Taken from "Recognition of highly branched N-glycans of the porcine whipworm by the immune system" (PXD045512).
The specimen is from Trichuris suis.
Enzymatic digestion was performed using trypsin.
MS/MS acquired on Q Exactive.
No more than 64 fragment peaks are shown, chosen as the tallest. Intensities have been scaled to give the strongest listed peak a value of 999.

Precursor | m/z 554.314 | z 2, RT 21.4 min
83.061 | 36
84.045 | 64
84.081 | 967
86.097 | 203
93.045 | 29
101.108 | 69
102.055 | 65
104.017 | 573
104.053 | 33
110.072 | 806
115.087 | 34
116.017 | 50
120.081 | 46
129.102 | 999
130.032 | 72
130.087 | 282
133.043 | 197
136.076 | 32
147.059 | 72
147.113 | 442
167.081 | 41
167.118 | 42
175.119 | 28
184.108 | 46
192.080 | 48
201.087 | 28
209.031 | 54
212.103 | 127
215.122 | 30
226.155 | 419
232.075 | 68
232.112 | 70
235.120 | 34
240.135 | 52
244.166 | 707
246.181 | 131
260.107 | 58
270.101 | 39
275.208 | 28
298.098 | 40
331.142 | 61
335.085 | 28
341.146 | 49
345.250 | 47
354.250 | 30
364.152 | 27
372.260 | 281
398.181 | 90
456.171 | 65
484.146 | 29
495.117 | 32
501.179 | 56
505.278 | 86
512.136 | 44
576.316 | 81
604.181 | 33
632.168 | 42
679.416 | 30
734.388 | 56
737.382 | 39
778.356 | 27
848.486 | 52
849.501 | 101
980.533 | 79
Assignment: KMFESIPKK
Posterior probability: 0.98
Elemental formula: C51H86N12O13S
Monoisotopic mass: 1106.6158 Da
Matched intensity: 41%
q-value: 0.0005
Residues the ladder does not order: K1-M2, F3-I6
Ion assignments: {"imm E-H2O": 84.045, "imm K-NH3": 84.081, "imm L/I": 86.097, "a1": 101.108, "imm E": 102.055, "imm M": 104.053, "imm F": 120.081, "y1-H2O": 129.102, "y1-NH3": 130.087, "y1": 147.113, "y2": 275.208, "y3-H2O": 354.250, "y3": 372.260, "y7": 848.486}